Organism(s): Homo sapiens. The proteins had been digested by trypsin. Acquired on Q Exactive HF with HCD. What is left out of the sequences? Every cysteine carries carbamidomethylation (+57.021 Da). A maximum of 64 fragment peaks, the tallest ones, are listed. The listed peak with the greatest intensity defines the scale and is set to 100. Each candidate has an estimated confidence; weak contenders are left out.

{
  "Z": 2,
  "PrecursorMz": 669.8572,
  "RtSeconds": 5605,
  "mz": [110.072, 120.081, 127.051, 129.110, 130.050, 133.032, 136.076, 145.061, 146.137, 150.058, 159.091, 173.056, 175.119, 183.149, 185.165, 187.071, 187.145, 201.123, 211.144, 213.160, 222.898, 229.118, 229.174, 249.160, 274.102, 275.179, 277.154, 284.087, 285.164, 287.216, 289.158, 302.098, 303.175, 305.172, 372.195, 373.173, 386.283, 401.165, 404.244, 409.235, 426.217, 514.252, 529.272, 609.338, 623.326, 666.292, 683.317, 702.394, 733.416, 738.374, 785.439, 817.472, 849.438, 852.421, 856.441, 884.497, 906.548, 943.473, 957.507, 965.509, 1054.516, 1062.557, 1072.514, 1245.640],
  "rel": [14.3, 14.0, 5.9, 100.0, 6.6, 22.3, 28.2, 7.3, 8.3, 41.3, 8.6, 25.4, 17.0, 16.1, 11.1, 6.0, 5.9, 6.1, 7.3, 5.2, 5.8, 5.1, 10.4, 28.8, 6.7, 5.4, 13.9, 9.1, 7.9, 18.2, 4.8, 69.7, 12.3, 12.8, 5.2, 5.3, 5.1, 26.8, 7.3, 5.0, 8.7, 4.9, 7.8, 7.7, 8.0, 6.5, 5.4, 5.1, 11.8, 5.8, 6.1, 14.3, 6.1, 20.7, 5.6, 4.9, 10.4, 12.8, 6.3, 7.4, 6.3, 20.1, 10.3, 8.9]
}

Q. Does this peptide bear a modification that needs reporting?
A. None to report.

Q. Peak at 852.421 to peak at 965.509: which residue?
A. A gap of 113.088 fits leucine or isoleucine (L/I), residue mass 113.084.

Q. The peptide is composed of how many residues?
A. Length: 11 residues.

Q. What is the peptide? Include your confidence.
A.
1. YLPLNEAVYTR: confident

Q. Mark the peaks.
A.
imm(Y)	136.076
y1	175.119
a2	249.160
b2	277.154
y5++	305.172
y5	609.338
y6	738.374
y7	852.421
y8	965.509
y9	1062.557

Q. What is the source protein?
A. Long-chain fatty acid transport protein 1 (SLC27A1, Q6PCB7), residues 628 to 638.

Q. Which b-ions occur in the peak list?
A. b2.